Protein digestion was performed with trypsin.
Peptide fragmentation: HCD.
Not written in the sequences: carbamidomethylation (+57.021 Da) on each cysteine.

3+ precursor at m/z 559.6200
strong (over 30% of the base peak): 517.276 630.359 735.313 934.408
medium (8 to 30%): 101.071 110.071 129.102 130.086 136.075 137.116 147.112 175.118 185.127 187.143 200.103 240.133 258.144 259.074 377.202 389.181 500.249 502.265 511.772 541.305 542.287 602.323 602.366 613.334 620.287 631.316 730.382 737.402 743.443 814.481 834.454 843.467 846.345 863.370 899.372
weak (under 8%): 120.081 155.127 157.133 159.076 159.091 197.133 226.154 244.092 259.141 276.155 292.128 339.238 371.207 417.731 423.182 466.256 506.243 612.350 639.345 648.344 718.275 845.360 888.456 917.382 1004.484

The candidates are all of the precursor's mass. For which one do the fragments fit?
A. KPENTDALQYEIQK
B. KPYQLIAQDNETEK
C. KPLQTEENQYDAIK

Final answer: B, KPYQLIAQDNETEK. The b and y ion matches total 2 for A, 14 for B and 3 for C.

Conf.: confident, 99%
Peak annotations: b5 (630.359) | y8 (934.408) | y6 (735.313) | b4 (517.276) | b6 (743.443) | y1-H2O (129.102) | y7-NH3 (846.345) | internal PYQ (389.181) | y5 (620.287) | y7 (863.370) | y3 (377.202) | b4-NH3 (500.249) | imm(Y) (136.075) | y1 (147.112) | internal PYQL (502.265) | b5-NH3 (613.334) | imm(Q) (101.071) | internal IA (185.127) | b7 (814.481) | y1-NH3 (130.086) | y2-H2O (258.144) | a5 (602.366) | internal AQ (200.103) | b2 (226.154) | y4 (506.243) | internal QD (244.092) | y2 (276.155) | internal IA-CO (157.133) | internal YQ (292.128) | b4^2+ (259.141) | y7-H2O (845.360) | b5-H2O (612.350) | y7-H2O^2+ (423.182) | y8-NH3 (917.382) | b3-H2O (371.207)